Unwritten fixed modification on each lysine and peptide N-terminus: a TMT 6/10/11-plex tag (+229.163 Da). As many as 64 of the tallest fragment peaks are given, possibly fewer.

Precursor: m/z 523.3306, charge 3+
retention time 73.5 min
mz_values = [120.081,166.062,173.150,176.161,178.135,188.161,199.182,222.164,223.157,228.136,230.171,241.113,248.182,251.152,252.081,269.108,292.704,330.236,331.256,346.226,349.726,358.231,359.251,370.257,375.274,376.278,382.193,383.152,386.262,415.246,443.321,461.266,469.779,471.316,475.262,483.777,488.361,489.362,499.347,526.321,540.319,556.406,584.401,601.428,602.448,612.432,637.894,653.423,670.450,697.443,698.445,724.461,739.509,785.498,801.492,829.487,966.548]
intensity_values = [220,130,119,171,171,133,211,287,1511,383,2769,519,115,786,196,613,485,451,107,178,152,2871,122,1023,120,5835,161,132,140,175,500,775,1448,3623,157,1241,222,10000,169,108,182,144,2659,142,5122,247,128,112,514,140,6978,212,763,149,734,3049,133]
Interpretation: QILNMHIIK
Posterior probability: 99%
Monoisotopic mass: 1566.9685 Da; Precursor mass error: +0.9 ppm; Intensity explained: 88%; Backbone bonds with an ion: 8 of 8; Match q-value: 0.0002; Organism: Drosophila melanogaster; Observed mass: 1566.970 Da
Fragment matches:
ion	m/z
y1	376.278
y2	489.362
y3	602.448
y4	739.509
y4^2	370.257
b1	358.231
b2	471.316
b3	584.401
b4	698.445
b5	829.487
b6	966.548
b6^2	483.777
b7^2	540.319
y1-NH3	359.251
b6-NH3^2	475.262
a1	330.236
a2	443.321
a3	556.406
a4	670.450
a5	801.492
internal HI-CO	223.157
internal LN	228.136
internal MH-CO	241.113
internal HI	251.152
internal MH	269.108
internal MHI	382.193
internal NMH	383.152
whole tag	230.171

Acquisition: Sample from Drosophila melanogaster. Recorded for this sample: run type: fraction series; strain: w1118; material: thorax (skeletal muscle), male; mixed conditions: age 1 week and 8 weeks; fraction: 15. Enzyme used for proteolysis: trypsin. Instrument = Orbitrap Fusion; fragmentation = HCD.